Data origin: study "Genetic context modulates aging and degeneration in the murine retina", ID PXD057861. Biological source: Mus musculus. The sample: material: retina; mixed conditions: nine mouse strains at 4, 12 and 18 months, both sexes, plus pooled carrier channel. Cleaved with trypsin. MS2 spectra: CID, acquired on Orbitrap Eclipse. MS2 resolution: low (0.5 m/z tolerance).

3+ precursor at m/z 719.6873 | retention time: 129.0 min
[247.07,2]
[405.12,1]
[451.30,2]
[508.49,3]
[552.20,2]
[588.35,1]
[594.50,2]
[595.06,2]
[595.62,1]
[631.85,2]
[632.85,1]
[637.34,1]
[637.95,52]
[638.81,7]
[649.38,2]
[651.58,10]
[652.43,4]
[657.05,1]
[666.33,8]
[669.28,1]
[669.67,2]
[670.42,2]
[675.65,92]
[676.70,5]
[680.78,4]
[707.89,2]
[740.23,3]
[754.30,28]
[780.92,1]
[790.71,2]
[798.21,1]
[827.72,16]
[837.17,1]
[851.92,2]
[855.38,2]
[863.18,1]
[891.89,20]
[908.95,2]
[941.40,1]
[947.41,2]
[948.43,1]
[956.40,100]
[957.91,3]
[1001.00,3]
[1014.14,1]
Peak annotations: y2+ at 247.07, b8++ at 594.50, b9++ or y5+ at 651.58, y13++ or b11++ at 754.30, b12++ at 827.72, b13++ at 891.89, b14++ at 956.40
Candidate sequences: {"[TMTpro]-VFVHGDDLDGFFQEID": "85%"}
Modifications: a TMTpro tag on the N-terminus
Calculated monoisotopic mass: 2156.0387 Da
Precursor error: +0.6 ppm
Cleavages seen: 4 of 15
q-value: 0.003
Protein match: Retinaldehyde-binding protein 1 (Rlbp1, Q9Z275)
Protein positions: 266-281
Organism: Mus musculus
Neutral mass: 2156.040 Da
Termini: one end was not made by the enzyme